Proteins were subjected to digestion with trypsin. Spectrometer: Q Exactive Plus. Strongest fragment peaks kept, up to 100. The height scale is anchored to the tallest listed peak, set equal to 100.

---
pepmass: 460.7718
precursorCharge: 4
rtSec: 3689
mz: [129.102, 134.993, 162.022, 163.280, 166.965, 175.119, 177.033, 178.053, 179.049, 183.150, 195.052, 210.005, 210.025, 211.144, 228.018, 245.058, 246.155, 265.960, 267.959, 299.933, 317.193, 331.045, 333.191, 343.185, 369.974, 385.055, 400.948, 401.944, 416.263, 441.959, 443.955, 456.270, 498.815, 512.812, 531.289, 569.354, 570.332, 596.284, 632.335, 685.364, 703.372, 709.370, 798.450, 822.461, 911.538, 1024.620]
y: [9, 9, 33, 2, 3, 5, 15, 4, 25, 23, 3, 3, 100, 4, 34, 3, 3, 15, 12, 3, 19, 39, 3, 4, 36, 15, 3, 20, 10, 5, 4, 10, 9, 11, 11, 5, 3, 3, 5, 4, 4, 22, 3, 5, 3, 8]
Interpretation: LKDGRLDILIATDVAAR (prob. 99%)
Mods: none
Molecular formula: C80H142N24O25
Calculated mass: 1839.0578 Da
Error: +0.2 ppm
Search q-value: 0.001
Observed mass: 1839.058 Da
Assigned peaks:
175.119	y(1)+
246.155	y(2)+
317.193	y(3)+
343.185	y(7)-H2O++
416.263	y(4)+
456.270	b(8)++
512.812	b(9)++
531.289	y(5)+
569.354	b(10)++
570.332	b(5)+
632.335	y(6)+
685.364	y(7)-H2O+
703.372	y(7)+
798.450	b(7)+
911.538	b(8)+
1024.620	b(9)+